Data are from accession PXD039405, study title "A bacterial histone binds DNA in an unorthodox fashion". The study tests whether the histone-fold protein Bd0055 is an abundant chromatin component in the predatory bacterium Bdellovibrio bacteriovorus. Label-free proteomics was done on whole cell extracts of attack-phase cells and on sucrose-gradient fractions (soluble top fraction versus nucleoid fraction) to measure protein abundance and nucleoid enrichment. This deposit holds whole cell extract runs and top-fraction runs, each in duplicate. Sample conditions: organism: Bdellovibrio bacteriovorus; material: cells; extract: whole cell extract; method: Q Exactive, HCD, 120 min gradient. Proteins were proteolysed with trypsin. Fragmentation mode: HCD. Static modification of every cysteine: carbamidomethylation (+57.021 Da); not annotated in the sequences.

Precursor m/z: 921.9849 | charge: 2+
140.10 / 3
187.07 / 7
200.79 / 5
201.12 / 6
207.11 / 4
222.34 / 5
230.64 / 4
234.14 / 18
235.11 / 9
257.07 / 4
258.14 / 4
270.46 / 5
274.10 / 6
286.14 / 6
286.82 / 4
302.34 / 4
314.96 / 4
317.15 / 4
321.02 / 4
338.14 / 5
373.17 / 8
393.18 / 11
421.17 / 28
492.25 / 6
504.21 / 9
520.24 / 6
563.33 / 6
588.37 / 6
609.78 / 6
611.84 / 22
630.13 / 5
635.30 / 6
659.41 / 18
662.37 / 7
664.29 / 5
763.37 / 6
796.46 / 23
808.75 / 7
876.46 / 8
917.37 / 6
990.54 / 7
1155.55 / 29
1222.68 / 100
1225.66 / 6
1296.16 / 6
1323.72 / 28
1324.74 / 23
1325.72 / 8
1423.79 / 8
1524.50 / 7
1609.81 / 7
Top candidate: FSGEVTPESLHAAGLISK
Chance of being right: 90%
Close rivals: none
Elemental formula: C82H131N21O27 | Calculated mass: 1841.9523 Da | Error: +1.6 ppm | Explained intensity: 61% | Bond coverage: 8 of 17 | From protein: Large ribosomal subunit protein uL15 (rplO, Q6MJ31) | Location: 87-104 | Organism: Bdellovibrio bacteriovorus | Neutral mass: 1841.955 Da | Residues the ladder does not order: F1-S2, G3-E4, P7-L10, A13-I16, S17-K18
Explained peaks:
y_12 1222.68
y_13 1323.72
b_4 421.17
y_8 796.46
y_12^2+ 611.84
y_2 234.14
y_7 659.41
a_4 393.18
b_2 235.11
int(SGEV) 373.17
y_13^2+ 662.37
int(GE) 187.07
b_16 1609.81
a_5 492.25
int(SGE) 274.10
y_6 588.37
int(VT) 201.12
int(GEV) 286.14
b_5 520.24
a_2 207.11